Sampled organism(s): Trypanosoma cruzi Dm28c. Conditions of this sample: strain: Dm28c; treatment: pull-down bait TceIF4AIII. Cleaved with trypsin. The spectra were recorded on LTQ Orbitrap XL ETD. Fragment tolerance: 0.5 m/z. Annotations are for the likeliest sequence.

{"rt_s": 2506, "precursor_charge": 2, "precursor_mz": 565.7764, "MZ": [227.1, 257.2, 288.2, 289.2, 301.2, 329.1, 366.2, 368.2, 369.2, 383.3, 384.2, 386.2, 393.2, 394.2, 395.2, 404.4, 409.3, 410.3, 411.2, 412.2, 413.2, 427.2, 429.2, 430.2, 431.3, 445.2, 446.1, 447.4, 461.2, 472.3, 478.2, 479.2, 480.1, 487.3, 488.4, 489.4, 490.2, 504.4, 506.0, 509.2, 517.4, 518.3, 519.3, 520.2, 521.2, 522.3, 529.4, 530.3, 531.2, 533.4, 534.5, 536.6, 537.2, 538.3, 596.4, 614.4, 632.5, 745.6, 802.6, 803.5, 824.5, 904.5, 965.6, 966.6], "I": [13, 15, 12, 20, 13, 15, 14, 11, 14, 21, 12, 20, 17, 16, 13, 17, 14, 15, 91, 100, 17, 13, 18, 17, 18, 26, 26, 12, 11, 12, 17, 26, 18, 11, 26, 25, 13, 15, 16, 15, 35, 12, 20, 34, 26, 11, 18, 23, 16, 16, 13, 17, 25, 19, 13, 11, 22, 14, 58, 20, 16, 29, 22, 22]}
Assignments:
289.2	y3
404.4	y4
517.4	y5
632.5	y6
745.6	y7
802.6	y8
965.6	y9
329.1	b2
386.2	b3
368.2	b3-H2O
301.2	a2
614.4	b5 or y6-H2O
518.3	y5 isotope
803.5	y8 isotope
Candidate: [+27.9949]-HYGIDIDAAK, 45%; or [+27.9949]-HYGIDLDAAK, 45%
Measured neutral mass: 1129.538 Da